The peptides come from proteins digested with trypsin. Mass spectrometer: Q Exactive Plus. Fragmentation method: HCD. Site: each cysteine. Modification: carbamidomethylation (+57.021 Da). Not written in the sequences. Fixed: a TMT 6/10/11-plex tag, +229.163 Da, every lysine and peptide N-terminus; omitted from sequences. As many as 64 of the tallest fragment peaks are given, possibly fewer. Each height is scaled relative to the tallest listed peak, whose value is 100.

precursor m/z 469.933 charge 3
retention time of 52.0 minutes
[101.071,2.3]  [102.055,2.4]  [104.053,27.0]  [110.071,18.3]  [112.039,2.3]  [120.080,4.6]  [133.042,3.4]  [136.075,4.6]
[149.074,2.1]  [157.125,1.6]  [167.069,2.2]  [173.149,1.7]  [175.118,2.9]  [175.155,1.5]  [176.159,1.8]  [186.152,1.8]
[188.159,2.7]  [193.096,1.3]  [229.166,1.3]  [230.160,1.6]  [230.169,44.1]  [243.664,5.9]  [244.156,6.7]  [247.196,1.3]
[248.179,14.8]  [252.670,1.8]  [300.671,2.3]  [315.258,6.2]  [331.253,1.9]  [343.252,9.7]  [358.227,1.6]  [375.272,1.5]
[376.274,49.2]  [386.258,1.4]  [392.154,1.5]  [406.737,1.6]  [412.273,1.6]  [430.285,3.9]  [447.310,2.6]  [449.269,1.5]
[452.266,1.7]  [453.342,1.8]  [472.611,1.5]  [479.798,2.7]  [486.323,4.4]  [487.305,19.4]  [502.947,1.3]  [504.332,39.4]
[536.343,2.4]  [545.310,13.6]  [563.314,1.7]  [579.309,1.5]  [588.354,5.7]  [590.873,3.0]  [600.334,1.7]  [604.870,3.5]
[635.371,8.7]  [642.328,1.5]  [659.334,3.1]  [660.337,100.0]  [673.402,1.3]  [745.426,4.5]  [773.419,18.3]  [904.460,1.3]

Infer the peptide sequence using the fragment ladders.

The precursor has m/z 469.933 and charge 3+, which gives a neutral mass of 1406.777 Da.

The y ladder begins at 19.018 (water plus a proton) and is read from the C-terminus:
y1 376.274: +357.256 = K(+229.16)
y2 504.332: +128.058 = Q
y3 635.371: +131.039 = M
From the end of the y ladder to the whole peptide (MH+): 772.41 = a gap that this step does not resolve

b ladder as read from the N-terminus, with a proton (1.007) as the base:
b1 343.252: +342.245 = L/I with the terminal +229.16
b2 430.285: +87.033 = S
b3 545.310: +115.025 = D
b4 660.337: +115.027 = D
b5 773.419: +113.082 = L/I
b6 904.460: +131.041 = M
Subtract the last b ion from the whole peptide (MH+, less water): 485.31 = a gap that fits K(+229.16) + Q (order open)

matched_peptide = ISDDLMQK; calculated_mass = 1406.784 Da. Caveat: nothing in these steps tells L from I.

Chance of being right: 99%
Ion assignments:
101.071: immonium Q
104.053: immonium M
230.169: cleaved tag
244.156: y2-NH3++
252.670: y2++
315.258: a1
343.252: b1
376.274: y1
412.273: b2-H2O
430.285: b2
486.323: y2-H2O
487.305: y2-NH3
504.332: y2
545.310: b3
635.371: y3
642.328: b4-H2O
660.337: b4
745.426: a5
773.419: b5
904.460: b6